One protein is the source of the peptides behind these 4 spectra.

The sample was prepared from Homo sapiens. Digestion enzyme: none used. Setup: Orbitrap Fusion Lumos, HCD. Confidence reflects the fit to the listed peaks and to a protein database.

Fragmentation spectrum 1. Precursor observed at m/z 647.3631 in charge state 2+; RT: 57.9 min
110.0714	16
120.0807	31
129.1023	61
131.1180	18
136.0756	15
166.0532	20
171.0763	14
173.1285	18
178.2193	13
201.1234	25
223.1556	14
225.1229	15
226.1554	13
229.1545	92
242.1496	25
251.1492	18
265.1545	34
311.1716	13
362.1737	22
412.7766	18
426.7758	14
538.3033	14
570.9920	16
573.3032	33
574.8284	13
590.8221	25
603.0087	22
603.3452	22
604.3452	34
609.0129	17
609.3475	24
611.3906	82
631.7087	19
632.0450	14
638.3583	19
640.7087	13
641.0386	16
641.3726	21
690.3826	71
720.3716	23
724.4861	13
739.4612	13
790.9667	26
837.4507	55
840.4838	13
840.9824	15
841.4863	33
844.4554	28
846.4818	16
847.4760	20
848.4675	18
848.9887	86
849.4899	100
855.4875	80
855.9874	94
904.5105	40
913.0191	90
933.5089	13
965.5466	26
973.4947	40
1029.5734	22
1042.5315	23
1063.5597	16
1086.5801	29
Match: LSQKFPKAEFV
P(correct): 0.99
Not ruled out: none
Peak labels:
110.0714	16	n/a
120.0807	31	imm(F)
129.1023	61	n/a
131.1180	18	n/a
136.0756	15	n/a
166.0532	20	n/a
171.0763	14	n/a
173.1285	18	a2
178.2193	13	n/a
201.1234	25	b2
223.1556	14	n/a
225.1229	15	n/a
226.1554	13	n/a
229.1545	92	n/a
242.1496	25	n/a
251.1492	18	n/a
265.1545	34	y2
311.1716	13	b3-H2O
362.1737	22	n/a
412.7766	18	n/a
426.7758	14	n/a
538.3033	14	y9-H2O^2
570.9920	16	n/a
573.3032	33	int(PKAEF)
574.8284	13	n/a
590.8221	25	y10^2
603.0087	22	n/a
603.3452	22	n/a
604.3452	34	b5
609.0129	17	n/a
609.3475	24	n/a
611.3906	82	n/a
631.7087	19	n/a
632.0450	14	n/a
638.3583	19	prec-H2O^2
640.7087	13	n/a
641.0386	16	n/a
641.3726	21	n/a
690.3826	71	y6
720.3716	23	n/a
724.4861	13	n/a
739.4612	13	n/a
790.9667	26	n/a
837.4507	55	y7
840.4838	13	n/a
840.9824	15	n/a
841.4863	33	n/a
844.4554	28	n/a
846.4818	16	n/a
847.4760	20	n/a
848.4675	18	n/a
848.9887	86	n/a
849.4899	100	n/a
855.4875	80	n/a
855.9874	94	n/a
904.5105	40	n/a
913.0191	90	n/a
933.5089	13	n/a
965.5466	26	y8
973.4947	40	n/a
1029.5734	22	b9
1042.5315	23	n/a
1063.5597	16	n/a
1086.5801	29	n/a
Probably co-isolated: IQNVRKILESDRKEPL (3+, m/z 646.71): y2 229.15, b2 242.15, b6 739.46, y7 844.46, y8 973.49, y9 1086.58

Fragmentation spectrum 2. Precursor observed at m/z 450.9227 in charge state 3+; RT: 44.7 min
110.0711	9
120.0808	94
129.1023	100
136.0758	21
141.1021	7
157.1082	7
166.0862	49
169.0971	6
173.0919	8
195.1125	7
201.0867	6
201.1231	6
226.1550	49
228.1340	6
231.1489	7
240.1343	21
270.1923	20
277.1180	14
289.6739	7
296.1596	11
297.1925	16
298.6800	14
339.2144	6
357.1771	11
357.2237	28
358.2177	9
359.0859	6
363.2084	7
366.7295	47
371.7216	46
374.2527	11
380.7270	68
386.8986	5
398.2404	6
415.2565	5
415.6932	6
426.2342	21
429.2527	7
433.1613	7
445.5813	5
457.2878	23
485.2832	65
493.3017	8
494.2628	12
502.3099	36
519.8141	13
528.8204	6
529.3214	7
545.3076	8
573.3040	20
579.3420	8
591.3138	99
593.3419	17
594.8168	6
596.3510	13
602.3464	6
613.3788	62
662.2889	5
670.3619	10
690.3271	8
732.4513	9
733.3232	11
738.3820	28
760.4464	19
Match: RLSQKFPKAEF
P(correct): 0.99
Not ruled out: none
Peak labels:
110.0711	9	n/a
120.0808	94	imm(F)
129.1023	100	n/a
136.0758	21	n/a
141.1021	7	n/a
157.1082	7	n/a
166.0862	49	y1
169.0971	6	n/a
173.0919	8	int(AE-CO)
195.1125	7	n/a
201.0867	6	int(AE)
201.1231	6	int(LS)
226.1550	49	int(PK)
228.1340	6	n/a
231.1489	7	n/a
240.1343	21	n/a
270.1923	20	b2
277.1180	14	y2-H2O
289.6739	7	n/a
296.1596	11	y5^2
297.1925	16	int(PKA)
298.6800	14	b5-NH3^2
339.2144	6	b3-H2O
357.1771	11	n/a
357.2237	28	b3
358.2177	9	n/a
359.0859	6	n/a
363.2084	7	n/a
366.7295	47	n/a
371.7216	46	b6-H2O^2
374.2527	11	n/a
380.7270	68	b6^2
386.8986	5	n/a
398.2404	6	n/a
415.2565	5	n/a
415.6932	6	n/a
426.2342	21	int(PKAE)
429.2527	7	b7^2
433.1613	7	n/a
445.5813	5	n/a
457.2878	23	a4
485.2832	65	b4
493.3017	8	b8^2
494.2628	12	y4
502.3099	36	n/a
519.8141	13	b9-H2O^2
528.8204	6	b9^2
529.3214	7	b9^2 isotope
545.3076	8	n/a
573.3040	20	y5-H2O
579.3420	8	n/a
591.3138	99	y5
593.3419	17	b10^2
594.8168	6	n/a
596.3510	13	b5-NH3
602.3464	6	n/a
613.3788	62	b5
662.2889	5	n/a
670.3619	10	n/a
690.3271	8	n/a
732.4513	9	a6
733.3232	11	n/a
738.3820	28	y6
760.4464	19	b6

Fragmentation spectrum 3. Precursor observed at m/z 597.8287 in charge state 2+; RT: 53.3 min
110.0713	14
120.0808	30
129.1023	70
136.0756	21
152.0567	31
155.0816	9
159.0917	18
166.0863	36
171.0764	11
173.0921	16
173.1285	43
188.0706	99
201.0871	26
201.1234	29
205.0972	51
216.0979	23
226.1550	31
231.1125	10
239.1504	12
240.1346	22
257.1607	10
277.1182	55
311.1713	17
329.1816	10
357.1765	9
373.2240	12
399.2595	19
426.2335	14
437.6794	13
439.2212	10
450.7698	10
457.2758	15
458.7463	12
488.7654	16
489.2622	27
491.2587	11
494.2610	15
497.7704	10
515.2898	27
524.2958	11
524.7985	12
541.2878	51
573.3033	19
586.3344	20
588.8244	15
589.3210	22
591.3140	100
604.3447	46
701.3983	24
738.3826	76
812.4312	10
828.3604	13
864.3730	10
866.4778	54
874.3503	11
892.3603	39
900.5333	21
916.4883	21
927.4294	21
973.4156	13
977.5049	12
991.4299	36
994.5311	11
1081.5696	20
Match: LSQKFPKAEF
P(correct): 0.99
Not ruled out: none
Peak labels:
110.0713	14	n/a
120.0808	30	imm(F)
129.1023	70	n/a
136.0756	21	n/a
152.0567	31	n/a
155.0816	9	n/a
159.0917	18	n/a
166.0863	36	y1
171.0764	11	n/a
173.0921	16	int(AE-CO)
173.1285	43	a2
188.0706	99	n/a
201.0871	26	int(AE)
201.1234	29	b2
205.0972	51	n/a
216.0979	23	int(SQ)
226.1550	31	int(PK)
231.1125	10	n/a
239.1504	12	n/a
240.1346	22	n/a
257.1607	10	int(QK)
277.1182	55	y2-H2O
311.1713	17	b3-H2O
329.1816	10	b3
357.1765	9	n/a
373.2240	12	int(KFP)
399.2595	19	n/a
426.2335	14	int(PKAE)
437.6794	13	n/a
439.2212	10	n/a
450.7698	10	b8^2
457.2758	15	b4
458.7463	12	n/a
488.7654	16	y8-H2O^2
489.2622	27	y8-NH3^2
491.2587	11	int(SQKF)
494.2610	15	y4
497.7704	10	y8^2
515.2898	27	b9^2
524.2958	11	n/a
524.7985	12	n/a
541.2878	51	y9^2
573.3033	19	y5-H2O
586.3344	20	b5-H2O
588.8244	15	prec-H2O^2
589.3210	22	prec-NH3^2
591.3140	100	y5
604.3447	46	b5
701.3983	24	b6
738.3826	76	y6
812.4312	10	n/a
828.3604	13	n/a
864.3730	10	n/a
866.4778	54	y7
874.3503	11	n/a
892.3603	39	n/a
900.5333	21	b8
916.4883	21	n/a
927.4294	21	n/a
973.4156	13	n/a
977.5049	12	y8-NH3
991.4299	36	n/a
994.5311	11	y8
1081.5696	20	y9

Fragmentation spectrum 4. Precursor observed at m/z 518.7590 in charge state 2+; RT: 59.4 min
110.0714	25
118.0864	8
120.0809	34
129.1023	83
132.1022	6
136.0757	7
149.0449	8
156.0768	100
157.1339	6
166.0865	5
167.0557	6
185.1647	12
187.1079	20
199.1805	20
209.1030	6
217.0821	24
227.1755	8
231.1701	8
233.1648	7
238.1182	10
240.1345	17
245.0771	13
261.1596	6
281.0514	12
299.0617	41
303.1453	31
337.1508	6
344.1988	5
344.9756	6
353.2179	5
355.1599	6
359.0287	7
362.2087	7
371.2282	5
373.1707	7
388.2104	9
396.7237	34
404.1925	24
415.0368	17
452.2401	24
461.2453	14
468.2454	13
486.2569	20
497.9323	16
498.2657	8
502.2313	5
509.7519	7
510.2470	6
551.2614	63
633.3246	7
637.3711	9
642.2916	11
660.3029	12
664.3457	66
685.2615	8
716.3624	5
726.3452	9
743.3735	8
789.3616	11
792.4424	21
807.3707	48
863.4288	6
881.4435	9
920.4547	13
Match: DEKLFTFH
P(correct): 0.99
Not ruled out: none
Peak labels:
110.0714	25	imm(H)
118.0864	8	n/a
120.0809	34	imm(F)
129.1023	83	n/a
132.1022	6	n/a
136.0757	7	n/a
149.0449	8	n/a
156.0768	100	y1
157.1339	6	n/a
166.0865	5	n/a
167.0557	6	n/a
185.1647	12	n/a
187.1079	20	n/a
199.1805	20	n/a
209.1030	6	n/a
217.0821	24	a2
227.1755	8	n/a
231.1701	8	n/a
233.1648	7	int(LF-CO)
238.1182	10	n/a
240.1345	17	n/a
245.0771	13	b2
261.1596	6	int(LF)
281.0514	12	n/a
299.0617	41	n/a
303.1453	31	y2
337.1508	6	n/a
344.1988	5	int(LFT-H2O)
344.9756	6	n/a
353.2179	5	int(EKL-H2O)
355.1599	6	b3-H2O
359.0287	7	n/a
362.2087	7	int(LFT)
371.2282	5	int(EKL)
373.1707	7	b3
388.2104	9	y6-NH3^2
396.7237	34	y6^2
404.1925	24	y3
415.0368	17	n/a
452.2401	24	y7-H2O^2
461.2453	14	y7^2
468.2454	13	b4-H2O
486.2569	20	b4
497.9323	16	n/a
498.2657	8	n/a
502.2313	5	n/a
509.7519	7	prec-H2O^2
510.2470	6	prec-NH3^2
551.2614	63	y4
633.3246	7	b5
637.3711	9	n/a
642.2916	11	n/a
660.3029	12	n/a
664.3457	66	y5
685.2615	8	n/a
716.3624	5	b6-H2O
726.3452	9	n/a
743.3735	8	n/a
789.3616	11	n/a
792.4424	21	y6
807.3707	48	n/a
863.4288	6	b7-H2O
881.4435	9	b7
920.4547	13	n/a

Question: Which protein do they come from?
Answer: Albumin (ALB, P02769, Bos taurus).

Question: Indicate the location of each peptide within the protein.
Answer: RLSQKFPKAEF (241-251), LSQKFPKAEF (242-251), LSQKFPKAEFV (242-252), DEKLFTFH (526-533).

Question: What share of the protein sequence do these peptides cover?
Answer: 20/607 residues (3%).